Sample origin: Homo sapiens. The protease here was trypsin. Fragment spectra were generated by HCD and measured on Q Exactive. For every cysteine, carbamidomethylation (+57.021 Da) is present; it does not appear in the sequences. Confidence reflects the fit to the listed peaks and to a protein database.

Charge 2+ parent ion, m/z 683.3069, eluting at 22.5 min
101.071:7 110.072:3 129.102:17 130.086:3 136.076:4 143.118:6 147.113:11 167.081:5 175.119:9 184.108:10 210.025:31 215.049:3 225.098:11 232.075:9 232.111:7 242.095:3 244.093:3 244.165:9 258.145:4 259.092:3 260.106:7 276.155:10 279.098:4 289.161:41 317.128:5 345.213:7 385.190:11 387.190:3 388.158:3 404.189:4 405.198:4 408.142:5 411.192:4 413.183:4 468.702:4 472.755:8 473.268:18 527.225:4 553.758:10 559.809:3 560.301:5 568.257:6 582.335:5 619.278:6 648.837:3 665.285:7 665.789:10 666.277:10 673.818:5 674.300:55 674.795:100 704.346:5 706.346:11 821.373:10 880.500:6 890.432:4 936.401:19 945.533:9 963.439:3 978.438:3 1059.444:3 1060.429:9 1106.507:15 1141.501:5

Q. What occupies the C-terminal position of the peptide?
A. R = arginine.

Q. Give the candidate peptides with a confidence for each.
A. QMGIDDSSKDNR
Certainty: very strong, 99%
Runners-up: none in contention

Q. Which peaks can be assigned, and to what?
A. [(674.80, "p-NH3 2+"), (674.30, "p-H2O 2+"), (289.16, "y2"), (936.40, "y8"), (1106.51, "y10"), (706.35, "y6"), (553.76, "y10 2+"), (821.37, "y7"), (1060.43, "b10-NH3"), (175.12, "y1"), (232.11, "a2"), (260.11, "b2"), (101.07, "a1"), (619.28, "y11 2+"), (317.13, "b3"), (527.23, "b5-H2O"), (411.19, "y7 2+"), (404.19, "y3"), (413.18, "b4-NH3"), (468.70, "y8 2+"), (242.10, "b2-H2O"), (1059.44, "b10-H2O")]

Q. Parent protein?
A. Adenylate cyclase type 6 (ADCY6, O43306), residues 601 to 612.